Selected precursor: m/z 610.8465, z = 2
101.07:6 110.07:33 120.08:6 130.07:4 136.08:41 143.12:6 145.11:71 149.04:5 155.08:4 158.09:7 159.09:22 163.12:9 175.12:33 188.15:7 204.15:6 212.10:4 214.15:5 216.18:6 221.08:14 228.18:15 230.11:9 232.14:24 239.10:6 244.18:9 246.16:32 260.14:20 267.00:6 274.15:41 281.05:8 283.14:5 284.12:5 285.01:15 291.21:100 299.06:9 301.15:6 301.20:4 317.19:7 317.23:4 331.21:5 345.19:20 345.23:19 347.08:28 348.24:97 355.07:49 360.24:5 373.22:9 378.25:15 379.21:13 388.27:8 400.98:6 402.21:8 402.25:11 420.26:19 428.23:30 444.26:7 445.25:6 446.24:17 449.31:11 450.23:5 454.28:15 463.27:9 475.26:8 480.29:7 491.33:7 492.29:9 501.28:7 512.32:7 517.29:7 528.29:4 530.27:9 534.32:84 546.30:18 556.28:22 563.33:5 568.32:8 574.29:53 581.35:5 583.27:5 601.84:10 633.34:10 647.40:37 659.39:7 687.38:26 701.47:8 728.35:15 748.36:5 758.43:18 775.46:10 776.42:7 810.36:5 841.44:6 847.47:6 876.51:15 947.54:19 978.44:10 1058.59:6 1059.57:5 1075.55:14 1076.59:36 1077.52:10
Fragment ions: Imm-Q = 101.07; whole tag = 145.11; Imm-W = 159.09; internal-TQ-H2O = 212.10; internal-TQ = 230.11; a1 = 246.16; b1 = 274.15; internal-ATQ-H2O = 283.14; y1 = 291.21; internal-ATQ = 301.15; a2 = 317.19; y2-NH3 = 331.21; b2 = 345.19; y2 = 348.24; b3-H2O = 428.23; b3 = 446.24; y3-NH3 = 517.29; y3 = 534.32; a4 = 546.30; b4-H2O = 556.28; b4 = 574.29; p-H2O^2+ = 601.84; y4 = 647.40; a5 = 659.39; b5 = 687.38; y5-NH3 = 758.43; y5 = 775.46; y6 = 876.51; y7 = 947.54
Candidate: (+144.10)-EATQLWGK(+144.10)
Est. probability: 99%
Competing matches: n/a
Chemical formula: C50[13C]6H89N13[15N]2O15; Calculated monoisotopic mass: 1219.6805 Da; Share of listed intensity explained: 51%; Cleavages seen: 7 of 7; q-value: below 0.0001; Protein match: Retinoid-inducible serine carboxypeptidase (Scpep1, Q920A5); Organism: Mus musculus; Neutral mass: 1219.678 Da; Residues whose order the peaks leave open: none

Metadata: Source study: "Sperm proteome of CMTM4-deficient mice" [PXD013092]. Sample: Mus musculus. Enzymatic digestion was performed using trypsin. Instrument for these spectra: Q Exactive.